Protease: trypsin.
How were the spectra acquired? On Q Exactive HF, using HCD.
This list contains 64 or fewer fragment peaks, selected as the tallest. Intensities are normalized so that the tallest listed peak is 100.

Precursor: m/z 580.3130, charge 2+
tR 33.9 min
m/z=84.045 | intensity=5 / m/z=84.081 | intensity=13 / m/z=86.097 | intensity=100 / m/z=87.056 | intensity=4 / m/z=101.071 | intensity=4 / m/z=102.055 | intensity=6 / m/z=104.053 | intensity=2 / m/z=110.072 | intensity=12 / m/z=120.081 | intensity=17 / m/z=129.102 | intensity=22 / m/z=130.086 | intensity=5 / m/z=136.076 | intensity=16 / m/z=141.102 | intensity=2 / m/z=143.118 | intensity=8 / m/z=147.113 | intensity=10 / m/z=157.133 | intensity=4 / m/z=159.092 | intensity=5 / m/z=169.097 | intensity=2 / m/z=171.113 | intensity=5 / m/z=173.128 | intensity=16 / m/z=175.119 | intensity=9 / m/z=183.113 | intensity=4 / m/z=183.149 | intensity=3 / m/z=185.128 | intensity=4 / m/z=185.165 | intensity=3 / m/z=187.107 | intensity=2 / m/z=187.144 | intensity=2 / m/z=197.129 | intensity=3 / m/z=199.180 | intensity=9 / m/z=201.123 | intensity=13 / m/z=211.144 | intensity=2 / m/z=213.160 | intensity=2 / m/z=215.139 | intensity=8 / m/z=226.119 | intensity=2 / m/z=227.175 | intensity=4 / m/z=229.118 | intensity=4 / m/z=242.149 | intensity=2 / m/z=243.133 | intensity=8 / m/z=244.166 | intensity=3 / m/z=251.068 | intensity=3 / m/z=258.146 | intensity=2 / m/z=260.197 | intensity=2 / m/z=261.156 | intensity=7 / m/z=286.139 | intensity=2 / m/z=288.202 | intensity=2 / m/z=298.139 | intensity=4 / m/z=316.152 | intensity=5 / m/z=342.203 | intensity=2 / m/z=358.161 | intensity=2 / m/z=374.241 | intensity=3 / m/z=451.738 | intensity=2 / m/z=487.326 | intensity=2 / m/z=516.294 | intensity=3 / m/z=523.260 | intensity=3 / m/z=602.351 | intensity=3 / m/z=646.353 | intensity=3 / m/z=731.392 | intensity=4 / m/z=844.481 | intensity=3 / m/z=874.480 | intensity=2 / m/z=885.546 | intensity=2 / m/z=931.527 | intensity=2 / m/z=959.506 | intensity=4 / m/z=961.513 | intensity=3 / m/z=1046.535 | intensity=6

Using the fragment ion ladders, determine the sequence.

The precursor sits at m/z 580.3130 with charge 2+, so the neutral mass is 1158.611 Da.

y series, C-terminal end first, starting from the mass of water plus a proton (19.018):
y1 147.113: +128.095 = K
y2 261.156: +114.043 = N
y3 374.241: +113.085 = L/I
y4 487.326: +113.085 = L/I
y5 602.351: +115.025 = D
y6 731.392: +129.041 = E
y7 844.481: +113.089 = L/I
y8 959.506: +115.025 = D
y9 1046.535: +87.029 = S
Subtracting the last y ion from MH+: 113.08 = L/I

Reading from the N-terminal end, the b series starts at a proton (1.007):
b2 201.123: +200.116 = tentatively L/I + S, or T + V, order unknown
b3 316.152: +115.029 = D

So the match is LSDLEDLINK, and its mass works out to 1158.613 Da. The masses do not tell L from I, so that choice is not read from the ladders.

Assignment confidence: 99%
Identified fragments: 86.10 immonium L/I | 129.10 y1-H2O+ | 173.13 a2+ | 201.12 b2+ | 84.08 immonium K-NH3 | 147.11 y1+ | 199.18 LI-CO internal | 215.14 LE-CO internal | 243.13 LE internal | 261.16 y2+ | 1046.54 y9+ | 102.06 immonium E | 84.05 immonium E-H2O | 316.15 b3+ | 130.09 y1-NH3+ | 959.51 y8+ | 229.12 DL internal | 731.39 y6+ | 87.06 immonium N | 298.14 b3-H2O+ | 183.11 b2-H2O+ | 227.18 LI internal | 602.35 y5+ | 844.48 y7+ | 374.24 y3+ | 487.33 y4+ | 342.20 DLI internal | 358.16 DLE internal